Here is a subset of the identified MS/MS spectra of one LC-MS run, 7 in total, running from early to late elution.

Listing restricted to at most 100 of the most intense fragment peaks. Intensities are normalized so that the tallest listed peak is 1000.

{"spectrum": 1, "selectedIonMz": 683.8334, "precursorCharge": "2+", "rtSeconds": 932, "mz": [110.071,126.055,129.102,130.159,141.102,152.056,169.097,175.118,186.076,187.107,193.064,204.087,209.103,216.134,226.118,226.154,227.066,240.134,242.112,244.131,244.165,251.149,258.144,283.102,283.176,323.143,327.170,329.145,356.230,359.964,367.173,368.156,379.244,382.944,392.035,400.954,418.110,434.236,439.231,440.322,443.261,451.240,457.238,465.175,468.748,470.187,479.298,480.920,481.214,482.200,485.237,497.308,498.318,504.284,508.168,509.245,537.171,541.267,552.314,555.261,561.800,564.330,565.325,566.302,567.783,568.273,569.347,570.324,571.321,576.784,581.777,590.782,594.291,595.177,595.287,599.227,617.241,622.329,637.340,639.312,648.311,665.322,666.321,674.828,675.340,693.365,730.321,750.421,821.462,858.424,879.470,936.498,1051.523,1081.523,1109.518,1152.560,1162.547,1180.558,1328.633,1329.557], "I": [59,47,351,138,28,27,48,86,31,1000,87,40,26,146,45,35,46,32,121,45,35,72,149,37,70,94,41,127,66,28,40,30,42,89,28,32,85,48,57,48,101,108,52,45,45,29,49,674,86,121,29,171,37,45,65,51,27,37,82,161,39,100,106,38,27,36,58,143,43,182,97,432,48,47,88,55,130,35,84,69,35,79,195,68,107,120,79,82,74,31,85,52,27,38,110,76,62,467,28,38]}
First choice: [Acetyl]-SDDKELKGGHAPA
Match confidence: 99%
Runners-up: none close
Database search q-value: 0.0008 | Protein: Death-associated protein 1 (LOC103518836, A0A1S3DJB6) | Neutral mass: 1365.652 Da
Interpreted peaks:
187.107 y2
1180.558 b11
590.782 b11^2
555.261 b10^2
258.144 y3
617.241 b5
1109.518 b10
581.777 b11-H2O^2
323.143 GGHA internal
879.470 y9
637.340 y7
750.421 y8
730.321 b6
1152.560 a11
639.312 b12^2
674.828 p-H2O^2
356.230 LKGG internal
1162.547 b11-H2O
110.071 imm H
599.227 b5-H2O
509.245 y6
169.097 y2-H2O
227.066 b2-H2O
504.284 y10^2
561.800 y11^2
1081.523 a10
240.134 y3-H2O
858.424 b7
470.187 b4-H2O

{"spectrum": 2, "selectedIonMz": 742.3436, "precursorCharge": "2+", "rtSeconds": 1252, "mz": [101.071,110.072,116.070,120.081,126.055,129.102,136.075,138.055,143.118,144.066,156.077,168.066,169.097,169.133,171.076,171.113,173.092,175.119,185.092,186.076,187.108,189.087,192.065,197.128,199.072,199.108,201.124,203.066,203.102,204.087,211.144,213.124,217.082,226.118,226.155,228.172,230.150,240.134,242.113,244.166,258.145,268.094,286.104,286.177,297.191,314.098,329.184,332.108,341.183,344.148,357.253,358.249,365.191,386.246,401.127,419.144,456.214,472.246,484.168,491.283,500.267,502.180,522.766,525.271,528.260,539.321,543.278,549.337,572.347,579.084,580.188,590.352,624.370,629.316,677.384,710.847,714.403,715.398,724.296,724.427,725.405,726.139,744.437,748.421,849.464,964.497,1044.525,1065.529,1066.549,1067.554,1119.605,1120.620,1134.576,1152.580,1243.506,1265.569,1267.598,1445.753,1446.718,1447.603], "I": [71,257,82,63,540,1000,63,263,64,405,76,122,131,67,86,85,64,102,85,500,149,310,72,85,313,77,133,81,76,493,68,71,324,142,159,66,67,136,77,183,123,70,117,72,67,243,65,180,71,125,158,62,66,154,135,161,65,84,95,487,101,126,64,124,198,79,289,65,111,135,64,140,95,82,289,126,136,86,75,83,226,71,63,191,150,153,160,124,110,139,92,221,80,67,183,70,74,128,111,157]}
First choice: DTDSTDTASVKSGLS
Match confidence: 99%
Runners-up: none close
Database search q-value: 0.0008 | Protein: Microtubule-associated protein Jupiter-like isoform X1 (LOC103508654, A0A1S3D041) | Neutral mass: 1482.673 Da
Interpreted peaks:
491.283 y5
217.082 b2
199.072 b2-H2O
189.087 a2
677.384 y7
314.098 b3-H2O
748.421 y8
332.108 b3
419.144 b4
964.497 y10
849.464 y9
590.352 y6
401.127 b4-H2O
201.124 y2-H2O
502.180 b5-H2O
1065.529 y11
258.145 y3-H2O
572.347 y6-H2O
1134.576 y12-H2O
1267.598 y13
1265.569 b13
1152.580 y12

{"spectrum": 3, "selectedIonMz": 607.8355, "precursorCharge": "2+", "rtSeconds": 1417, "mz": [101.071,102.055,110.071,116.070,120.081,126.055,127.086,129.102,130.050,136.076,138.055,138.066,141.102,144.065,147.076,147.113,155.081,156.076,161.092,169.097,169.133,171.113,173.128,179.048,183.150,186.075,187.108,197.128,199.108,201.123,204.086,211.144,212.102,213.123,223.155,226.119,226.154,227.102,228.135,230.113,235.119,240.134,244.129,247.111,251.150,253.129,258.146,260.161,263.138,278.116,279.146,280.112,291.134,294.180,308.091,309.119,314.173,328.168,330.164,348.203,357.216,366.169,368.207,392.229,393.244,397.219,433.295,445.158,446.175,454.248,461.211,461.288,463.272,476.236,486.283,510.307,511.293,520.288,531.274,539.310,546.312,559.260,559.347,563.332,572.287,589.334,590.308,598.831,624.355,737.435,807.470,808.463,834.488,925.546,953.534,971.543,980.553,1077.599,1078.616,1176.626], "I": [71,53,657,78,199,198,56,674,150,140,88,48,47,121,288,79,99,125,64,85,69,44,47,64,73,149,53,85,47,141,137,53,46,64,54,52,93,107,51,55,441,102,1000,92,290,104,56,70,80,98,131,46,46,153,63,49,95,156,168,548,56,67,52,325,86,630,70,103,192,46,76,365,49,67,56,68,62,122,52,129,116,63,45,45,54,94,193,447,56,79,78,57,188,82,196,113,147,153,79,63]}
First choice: HPGNGKIGPLPQ
Match confidence: 99%
Runners-up: none close
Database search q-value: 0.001 | Protein: Vegetative cell wall protein gp1-like (LOC103514248, A0A1S3D9P3) | Neutral mass: 1213.656 Da
Interpreted peaks:
244.129 y2
110.071 imm H
598.831 p-H2O^2
235.119 b2
147.076 y1
953.534 b10-H2O
446.175 b5-NH3
1077.599 y11
130.050 y1-NH3
980.553 y10
539.310 y11^2
971.543 b10
227.102 y2-NH3
101.071 imm Q
511.293 y5
486.283 b10^2
357.216 y3
226.119 y2-H2O

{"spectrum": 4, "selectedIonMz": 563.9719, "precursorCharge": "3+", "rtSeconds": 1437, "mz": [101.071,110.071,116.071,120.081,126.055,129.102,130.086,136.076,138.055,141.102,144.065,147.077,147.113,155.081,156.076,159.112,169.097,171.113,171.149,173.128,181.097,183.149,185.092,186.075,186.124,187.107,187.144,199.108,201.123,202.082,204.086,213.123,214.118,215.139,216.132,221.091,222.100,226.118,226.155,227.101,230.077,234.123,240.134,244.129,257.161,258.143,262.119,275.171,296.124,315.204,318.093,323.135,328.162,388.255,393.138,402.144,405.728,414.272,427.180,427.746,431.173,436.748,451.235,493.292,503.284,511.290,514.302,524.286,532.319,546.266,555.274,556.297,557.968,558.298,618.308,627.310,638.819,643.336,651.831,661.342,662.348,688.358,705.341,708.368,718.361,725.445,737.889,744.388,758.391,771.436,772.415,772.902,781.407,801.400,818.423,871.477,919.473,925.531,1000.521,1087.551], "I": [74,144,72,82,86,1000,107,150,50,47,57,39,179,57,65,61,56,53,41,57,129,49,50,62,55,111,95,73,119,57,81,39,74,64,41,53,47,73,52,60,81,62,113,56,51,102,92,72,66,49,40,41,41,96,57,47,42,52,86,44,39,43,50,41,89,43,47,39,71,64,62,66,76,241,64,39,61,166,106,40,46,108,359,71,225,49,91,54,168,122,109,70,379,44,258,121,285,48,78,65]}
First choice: KSVVNDKTLSDDLQK
Match confidence: 99%
Runners-up: none close
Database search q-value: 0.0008 | Neutral mass: 1688.894 Da
Interpreted peaks:
129.102 y1-H2O
781.407 y14^2
705.341 y6
919.473 y8
818.423 y7
558.298 p-NH3^3
147.113 y1
643.336 b6
771.436 b7
688.358 y12^2
130.086 y1-NH3
651.831 b12^2
258.143 y2-NH3
388.255 y3
737.889 y13^2
503.284 y4
557.968 p-H2O^3
101.071 imm Q
199.108 b2-NH3
275.171 y2
708.368 b13^2
772.902 y14-NH3^2
618.308 y5
638.819 y11^2
414.272 b4
257.161 y2-H2O
451.235 y8-H2O^2
315.204 b3
801.400 y7-NH3
427.746 b8-H2O^2
436.748 b8^2
511.290 b5-NH3
493.292 b9^2
216.132 b2
318.093 SDD internal
431.173 LSDD internal
524.286 y9^2

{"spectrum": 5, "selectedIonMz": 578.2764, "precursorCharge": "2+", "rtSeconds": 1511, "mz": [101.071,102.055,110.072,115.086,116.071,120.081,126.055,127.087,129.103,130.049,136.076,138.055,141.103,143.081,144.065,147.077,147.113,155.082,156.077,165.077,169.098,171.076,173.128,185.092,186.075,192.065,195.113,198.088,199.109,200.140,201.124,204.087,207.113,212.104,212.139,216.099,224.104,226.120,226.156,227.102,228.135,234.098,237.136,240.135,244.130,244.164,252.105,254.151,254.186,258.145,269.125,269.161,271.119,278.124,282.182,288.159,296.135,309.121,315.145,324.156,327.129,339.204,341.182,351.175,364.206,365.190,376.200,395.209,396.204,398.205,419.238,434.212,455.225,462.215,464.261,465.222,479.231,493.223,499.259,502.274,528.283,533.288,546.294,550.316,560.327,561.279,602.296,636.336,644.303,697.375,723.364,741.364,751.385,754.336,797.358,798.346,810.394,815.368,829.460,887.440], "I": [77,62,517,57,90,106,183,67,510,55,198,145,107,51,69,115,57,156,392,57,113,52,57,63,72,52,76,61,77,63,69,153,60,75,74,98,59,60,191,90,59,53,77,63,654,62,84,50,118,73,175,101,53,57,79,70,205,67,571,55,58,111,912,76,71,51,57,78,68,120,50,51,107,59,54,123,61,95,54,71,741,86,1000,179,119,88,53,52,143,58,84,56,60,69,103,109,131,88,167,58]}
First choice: NGPPSTFGGPPQ
Match confidence: 99%
Runners-up: none close
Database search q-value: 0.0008 | Protein: Collagen alpha-1(III) chain (LOC103512163, A0A3Q0J477) | Neutral mass: 1154.538 Da
Interpreted peaks:
341.182 y3
244.130 y2
269.125 b3
398.205 y4
147.077 y1
798.346 b9-NH3
455.225 y5
120.081 imm F
797.358 b9-H2O
227.102 y2-NH3
815.368 b9
101.071 imm Q
212.104 GGP internal
226.120 y2-H2O
324.156 y3-NH3
130.049 y1-NH3
602.296 y6

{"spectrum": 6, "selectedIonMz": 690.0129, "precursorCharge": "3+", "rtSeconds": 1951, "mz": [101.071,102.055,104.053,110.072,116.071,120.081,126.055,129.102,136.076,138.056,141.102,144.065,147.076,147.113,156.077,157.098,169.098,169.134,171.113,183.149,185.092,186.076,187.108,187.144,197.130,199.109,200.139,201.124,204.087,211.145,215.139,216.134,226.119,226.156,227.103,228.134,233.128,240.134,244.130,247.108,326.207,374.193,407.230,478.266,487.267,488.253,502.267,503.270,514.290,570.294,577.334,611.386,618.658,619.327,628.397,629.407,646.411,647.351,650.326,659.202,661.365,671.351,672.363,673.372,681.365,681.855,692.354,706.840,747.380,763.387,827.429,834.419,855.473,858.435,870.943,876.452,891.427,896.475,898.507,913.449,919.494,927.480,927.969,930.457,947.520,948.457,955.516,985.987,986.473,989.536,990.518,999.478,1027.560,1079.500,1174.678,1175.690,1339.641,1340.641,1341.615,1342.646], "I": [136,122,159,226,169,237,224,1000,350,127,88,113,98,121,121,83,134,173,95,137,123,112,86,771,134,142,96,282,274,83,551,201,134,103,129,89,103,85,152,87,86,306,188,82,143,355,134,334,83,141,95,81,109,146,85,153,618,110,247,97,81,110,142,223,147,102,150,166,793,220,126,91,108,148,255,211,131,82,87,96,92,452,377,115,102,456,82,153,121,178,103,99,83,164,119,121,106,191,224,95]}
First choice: SKYVVDPSLMGGSPYSRPQ
Match confidence: 99%
Runners-up: none close
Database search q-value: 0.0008 | Protein: Protein transport protein Sec31A (LOC103516994, A0A3Q0JEC0) | Neutral mass: 2067.017 Da
Interpreted peaks:
747.380 y6
948.457 y9
136.076 imm Y
374.193 y6^2
650.326 y5
876.452 b8
216.134 b2
989.536 b9
1079.500 y10
104.053 imm M
244.130 y2
692.354 b6
858.435 b8-H2O
487.267 y4
199.109 b2-NH3
101.071 imm Q
226.119 y2-H2O
891.427 y8
227.103 y2-NH3
930.457 y9-H2O
147.076 y1
577.334 b5
834.419 y7
478.266 b4

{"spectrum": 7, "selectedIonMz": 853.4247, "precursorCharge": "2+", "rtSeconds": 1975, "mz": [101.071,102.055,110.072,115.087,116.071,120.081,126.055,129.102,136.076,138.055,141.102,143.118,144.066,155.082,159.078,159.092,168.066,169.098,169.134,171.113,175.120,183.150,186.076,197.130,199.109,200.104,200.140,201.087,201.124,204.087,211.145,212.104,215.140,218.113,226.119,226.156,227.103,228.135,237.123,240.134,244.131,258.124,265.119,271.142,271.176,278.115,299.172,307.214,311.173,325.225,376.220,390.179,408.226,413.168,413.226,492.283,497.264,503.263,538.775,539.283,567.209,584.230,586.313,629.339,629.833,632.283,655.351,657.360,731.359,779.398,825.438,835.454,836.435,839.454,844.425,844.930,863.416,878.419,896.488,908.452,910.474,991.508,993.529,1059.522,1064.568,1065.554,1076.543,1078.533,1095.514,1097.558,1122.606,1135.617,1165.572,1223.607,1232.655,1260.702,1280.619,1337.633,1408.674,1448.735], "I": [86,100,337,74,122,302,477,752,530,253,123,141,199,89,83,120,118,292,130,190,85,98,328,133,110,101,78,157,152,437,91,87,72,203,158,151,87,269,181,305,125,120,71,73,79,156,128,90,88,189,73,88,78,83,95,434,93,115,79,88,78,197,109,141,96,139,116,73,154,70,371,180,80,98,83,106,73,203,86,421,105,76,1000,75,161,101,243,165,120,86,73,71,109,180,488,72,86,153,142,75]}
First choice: AWSEPAAPAPAAPQWR
Match confidence: 99%
Runners-up: none close
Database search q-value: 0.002 | Protein: Uncharacterized protein LOC103506099 (LOC103506099, A0A3Q0ILF9) | Neutral mass: 1704.835 Da
Interpreted peaks:
993.529 y9
1232.655 y12
825.438 y7
1064.568 y10
258.124 b2
159.092 imm W
586.313 y4
844.930 p-H2O^2 M+1
102.055 imm E
497.264 y9^2
101.071 imm Q
896.488 y8
175.120 y1
844.425 p-H2O^2
1448.735 y14
657.360 y5
863.416 b9-H2O
1135.617 y11

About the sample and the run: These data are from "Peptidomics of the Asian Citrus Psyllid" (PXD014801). The sample was obtained from Diaphorina citri. The study develops methods to extract endogenous peptides from the Asian citrus psyllid, the insect vector of the bacteria causing Huanglongbing, and describes its native peptidome with a focus on candidate neuropeptides. Phenol, chloroform/methanol and TCA/acetone extraction methods were compared. The spectra come from peptides that were not subjected to protease digestion. Tandem mass spectra were obtained on Orbitrap Fusion Lumos.